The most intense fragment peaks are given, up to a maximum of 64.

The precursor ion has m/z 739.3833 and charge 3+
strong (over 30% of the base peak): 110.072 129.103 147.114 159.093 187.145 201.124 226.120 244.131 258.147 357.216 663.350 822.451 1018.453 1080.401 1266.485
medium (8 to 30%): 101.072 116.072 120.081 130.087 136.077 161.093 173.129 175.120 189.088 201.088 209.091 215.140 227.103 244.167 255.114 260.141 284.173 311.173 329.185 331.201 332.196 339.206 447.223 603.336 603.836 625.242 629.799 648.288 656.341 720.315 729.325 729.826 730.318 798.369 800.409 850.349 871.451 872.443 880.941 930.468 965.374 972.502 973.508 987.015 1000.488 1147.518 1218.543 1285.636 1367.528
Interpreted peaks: 147.11 (y1); 284.17 (y2); 822.45 (y7); 880.94 (y16++); 930.47 (y17++); 987.02 (y18++); 244.13 (b2); 357.22 (b3); 872.44 (b8); 129.10 (y1-H2O); 130.09 (y1-NH3); 226.12 (b2-H2O); 227.10 (b2-NH3); 339.21 (b3-H2O); 101.07 (imm(Q)); 110.07 (imm(H))
First choice: DKIVEDATTNGLHPQEIAHK 0.90
Formula: C95H154N28O33 | Intensity explained: 34% | Backbone bonds with an ion: 7 of 19 | Protein: Mitochondrial 37S ribosomal protein MRPS35 (CAALFM_C205300CA, A0A1D8PHE0) | Organism: Candida albicans | Residues the ladder does not order: D1-K2, E5-T8, T9-H13, P14-A18
Looks chimeric with: SGLAEGYSYTDANK, charge 2, m/z 738.34; its peaks: 258.15 (b3); 329.19 (b4); 332.20 (y3); 447.22 (y4); 798.37 (y7); 1018.45 (y9); 1218.54 (y11)

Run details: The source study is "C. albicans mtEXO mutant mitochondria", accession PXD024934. Organism(s): Candida albicans. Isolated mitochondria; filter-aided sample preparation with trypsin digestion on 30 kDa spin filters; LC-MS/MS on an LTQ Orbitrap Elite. Experimental condition: material: isolated mitochondria; extract: FASP trypsin digest. The digestion used trypsin. Acquisition details: instrument LTQ Orbitrap Elite, fragmentation HCD.